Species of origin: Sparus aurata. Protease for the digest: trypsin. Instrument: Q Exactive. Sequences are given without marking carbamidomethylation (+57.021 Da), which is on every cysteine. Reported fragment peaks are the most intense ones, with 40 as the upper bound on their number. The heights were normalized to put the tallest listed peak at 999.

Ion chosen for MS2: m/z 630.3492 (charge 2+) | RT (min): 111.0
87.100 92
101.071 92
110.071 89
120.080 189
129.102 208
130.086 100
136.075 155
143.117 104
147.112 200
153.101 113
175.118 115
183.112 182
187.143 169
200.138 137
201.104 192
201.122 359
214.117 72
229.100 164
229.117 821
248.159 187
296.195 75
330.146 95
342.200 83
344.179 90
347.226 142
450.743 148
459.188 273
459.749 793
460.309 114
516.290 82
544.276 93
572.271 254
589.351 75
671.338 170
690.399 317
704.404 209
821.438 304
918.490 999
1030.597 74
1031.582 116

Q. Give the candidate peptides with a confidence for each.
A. LDLPMTEIVTK
Confidence in the match: very high

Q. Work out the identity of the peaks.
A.
147.112	y1
248.159	y2
347.226	y3
460.309	y4
589.351	y5
690.399	y6
821.438	y7
918.490	y8
459.749	y8^2
1031.582	y9
516.290	y9^2
229.117	b2
342.200	b3
671.338	b6
129.102	y1-H2O
130.086	y1-NH3
450.743	y8-H2O^2
201.122	a2
201.104	int PM-CO
229.100	int PM
330.146	int PMT
344.179	int TEI
459.188	int PMTE
572.271	int PMTEI